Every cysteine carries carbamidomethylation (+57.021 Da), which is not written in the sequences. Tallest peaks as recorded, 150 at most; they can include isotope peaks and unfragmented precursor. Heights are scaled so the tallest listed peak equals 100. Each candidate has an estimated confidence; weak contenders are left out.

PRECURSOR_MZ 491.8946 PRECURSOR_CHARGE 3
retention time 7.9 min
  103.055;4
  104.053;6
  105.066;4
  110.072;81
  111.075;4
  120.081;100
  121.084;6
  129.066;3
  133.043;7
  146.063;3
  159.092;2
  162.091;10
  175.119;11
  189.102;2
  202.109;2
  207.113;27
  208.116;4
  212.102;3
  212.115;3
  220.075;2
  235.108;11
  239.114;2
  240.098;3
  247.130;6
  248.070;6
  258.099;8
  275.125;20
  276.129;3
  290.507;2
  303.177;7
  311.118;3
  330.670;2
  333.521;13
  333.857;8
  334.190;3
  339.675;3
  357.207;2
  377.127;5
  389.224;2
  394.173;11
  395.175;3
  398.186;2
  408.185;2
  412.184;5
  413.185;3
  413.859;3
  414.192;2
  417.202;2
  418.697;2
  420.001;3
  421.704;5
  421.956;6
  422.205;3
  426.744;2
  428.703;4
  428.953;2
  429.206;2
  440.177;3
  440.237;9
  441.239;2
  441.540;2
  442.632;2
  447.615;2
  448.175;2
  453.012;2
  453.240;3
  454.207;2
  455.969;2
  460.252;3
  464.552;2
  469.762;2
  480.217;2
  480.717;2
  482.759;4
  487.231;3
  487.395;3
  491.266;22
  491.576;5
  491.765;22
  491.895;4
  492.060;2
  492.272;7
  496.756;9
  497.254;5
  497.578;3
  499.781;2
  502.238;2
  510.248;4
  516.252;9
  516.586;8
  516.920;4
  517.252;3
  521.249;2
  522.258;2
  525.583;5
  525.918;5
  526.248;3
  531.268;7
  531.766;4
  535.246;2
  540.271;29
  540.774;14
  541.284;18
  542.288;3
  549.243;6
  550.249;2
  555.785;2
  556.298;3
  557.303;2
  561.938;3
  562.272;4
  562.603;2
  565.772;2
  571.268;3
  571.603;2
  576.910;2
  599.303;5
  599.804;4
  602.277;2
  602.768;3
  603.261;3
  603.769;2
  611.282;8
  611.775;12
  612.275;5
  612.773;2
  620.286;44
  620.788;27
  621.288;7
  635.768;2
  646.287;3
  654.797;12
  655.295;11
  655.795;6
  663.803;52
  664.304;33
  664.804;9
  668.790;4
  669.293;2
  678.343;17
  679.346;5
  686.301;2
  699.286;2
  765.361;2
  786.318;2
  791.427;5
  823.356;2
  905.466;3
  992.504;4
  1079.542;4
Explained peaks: imm(H) at 110.072, imm(H) iso1 at 111.075, imm(F) at 120.081, imm(F) iso1 at 121.084, imm(C(cam)) at 133.043, y(1) at 175.119, a(2) at 207.113, a(2) iso1 at 208.116, SC-CO internal at 220.075, b(2) at 235.108, HT internal at 239.114, SC internal at 248.070, y(2) at 303.177, y(5)-H2O++ at 330.670, y(5)++ at 339.675, b(3)-H2O at 377.127, y(10)+++ at 413.859, y(10)+++ iso1 at 414.192, y(3) at 440.237, y(3) iso1 at 441.239, y(7)++ at 453.240, prec+++ at 491.895, y(8)++ at 496.756, y(8)++ iso1 at 497.254, y(9)-H2O++ at 531.268, y(9)-H2O++ iso1 at 531.766, y(9)++ at 540.271, y(9)++ iso1 at 540.774, y(4) at 541.284, y(4) iso1 at 542.288, y(10)-H2O++ at 611.282, y(10)-NH3++ at 611.775, y(10)-NH3++ iso1 at 612.275, y(10)-NH3++ iso2 at 612.773, y(10)++ at 620.286, y(10)++ iso1 at 620.788, y(10)++ iso2 at 621.288, y(11)-H2O++ at 654.797, y(11)-H2O++ iso1 at 655.295, y(11)-H2O++ iso2 at 655.795, y(11)++ at 663.803, y(11)++ iso1 at 664.304, y(11)++ iso2 at 664.804, y(5) at 678.343, y(5) iso1 at 679.346, y(6) at 791.427, y(7) at 905.466, y(8) at 992.504, y(9) at 1079.542
Hits:
#1 FSCSSNLHTHQR	firm
Modified residues: only the fixed ones | Formula: C60H92N22O20S | Precursor error: +2.8 ppm | Share of listed intensity explained: 63% | Protein match: Zinc finger protein 235 (ZNF235, Q14590) | Protein positions: 440-451 | Observed mass: 1472.662 Da | Residues the ladder does not order: none

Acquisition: Species sampled: Homo sapiens. Experimental condition: strain: U2OS; material: cells; method: Q Exactive HF; fraction: F5. Peptides were produced with trypsin as the protease. The peptide ions were fragmented by HCD.